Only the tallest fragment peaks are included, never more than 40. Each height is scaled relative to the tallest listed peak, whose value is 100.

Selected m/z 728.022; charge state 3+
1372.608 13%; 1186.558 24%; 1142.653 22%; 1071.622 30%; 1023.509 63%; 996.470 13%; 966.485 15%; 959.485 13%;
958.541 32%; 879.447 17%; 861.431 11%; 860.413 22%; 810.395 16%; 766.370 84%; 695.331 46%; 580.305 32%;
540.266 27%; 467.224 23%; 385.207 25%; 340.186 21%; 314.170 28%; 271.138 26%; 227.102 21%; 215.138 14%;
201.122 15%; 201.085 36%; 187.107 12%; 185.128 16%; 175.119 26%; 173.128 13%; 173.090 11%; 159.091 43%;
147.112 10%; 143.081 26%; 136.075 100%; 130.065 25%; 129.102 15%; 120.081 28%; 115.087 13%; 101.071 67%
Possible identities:
  AAQPELAEWYGSLADLYER [0.99]
Mods: none
Molecular formula: C99H144N24O32
Calculated mass: 2181.0378 Da
Matched intensity: 76%
Bond coverage: 12 of 18
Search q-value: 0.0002
Residues the ladder does not order: P4-E8, Y17-E18
Explained peaks:
1372.608 13% (?); 1186.558 24% (y10); 1142.653 22% (?); 1071.622 30% (?); 1023.509 63% (y9); 996.470 13% (b9); 966.485 15% (y8); 959.485 13% (?);
958.541 32% (?); 879.447 17% (y7); 861.431 11% (y7-H2O); 860.413 22% (?); 810.395 16% (b8); 766.370 84% (y6); 695.331 46% (y5); 580.305 32% (y4);
540.266 27% (internal PELAE); 467.224 23% (y3); 385.207 25% (?); 340.186 21% (internal PEL); 314.170 28% (internal ELA); 271.138 26% (b3); 227.102 21% (internal PE); 215.138 14% (?);
201.122 15% (internal SL); 201.085 36% (internal AE); 187.107 12% (?); 185.128 16% (internal LA); 175.119 26% (y1); 173.128 13% (internal SL-CO); 173.090 11% (internal AE-CO); 159.091 43% (imm(W));
147.112 10% (?); 143.081 26% (b2); 136.075 100% (imm(Y)); 130.065 25% (?); 129.102 15% (?); 120.081 28% (?); 115.087 13% (a2); 101.071 67% (imm(Q))

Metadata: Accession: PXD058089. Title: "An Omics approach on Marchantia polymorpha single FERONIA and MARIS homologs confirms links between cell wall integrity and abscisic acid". The sample was obtained from Marchantia polymorpha. The sample: run type: fraction series; material: thallus with rhizoids; pooled conditions: Tak-1, Tak-2, Mpfer-1, Mpmri-1; extract: strong cation exchange fractionation; fraction: SCX fraction 7. The digesting enzyme was trypsin. The measurements used Q Exactive Plus as the mass spectrometer and HCD for fragmentation.